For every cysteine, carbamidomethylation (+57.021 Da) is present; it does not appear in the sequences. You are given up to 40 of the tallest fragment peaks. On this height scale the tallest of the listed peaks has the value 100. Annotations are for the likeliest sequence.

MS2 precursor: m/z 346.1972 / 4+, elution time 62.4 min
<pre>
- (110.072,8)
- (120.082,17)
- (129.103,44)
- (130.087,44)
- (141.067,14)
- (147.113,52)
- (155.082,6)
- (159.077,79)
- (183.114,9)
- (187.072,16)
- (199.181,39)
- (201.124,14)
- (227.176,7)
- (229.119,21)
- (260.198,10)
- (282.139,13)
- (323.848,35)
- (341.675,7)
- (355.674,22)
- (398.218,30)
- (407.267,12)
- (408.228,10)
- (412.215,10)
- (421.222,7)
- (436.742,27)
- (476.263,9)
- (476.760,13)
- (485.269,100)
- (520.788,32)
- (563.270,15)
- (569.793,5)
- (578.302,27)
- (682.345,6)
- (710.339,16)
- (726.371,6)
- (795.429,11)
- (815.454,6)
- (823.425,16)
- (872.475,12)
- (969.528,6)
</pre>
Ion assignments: 485.269 is y8++; 159.077 is int(DA-CO); 147.113 is y1; 129.103 is y1-H2O; 130.087 is y1-NH3; 199.181 is a2; 323.848 is y8+++; 520.788 is y9++; 436.742 is y7++; 578.302 is y10++; 229.119 is int(ID); 120.082 is F immonium; 710.339 is int(PGHRDF); 187.072 is int(DA); 563.270 is int(PGHRD); 201.124 is int(ID-CO); 476.760 is y8-NH3++; 872.475 is y7; 407.267 is y3; 408.228 is y6++; 260.198 is y2; 476.263 is y8-H2O++; 110.072 is H immonium; 227.176 is b2; 969.528 is y8; 155.082 is int(PG); 815.454 is y6; 569.793 is y10-NH3++
Putative peptide: IIDAPGHRDFIK
Conf.: very high, 99%
Competing matches: none close
Calculated monoisotopic mass: 1380.7514 Da; Mass error: +6.0 ppm; Cleavages seen: 8 of 11; Neutral mass: 1380.760 Da

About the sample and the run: The sample was taken from Homo sapiens. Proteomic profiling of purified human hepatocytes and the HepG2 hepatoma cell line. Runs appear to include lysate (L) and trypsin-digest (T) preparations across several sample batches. The sample: method: Q Exactive, LC-MS/MS. The data were collected using HCD fragmentation.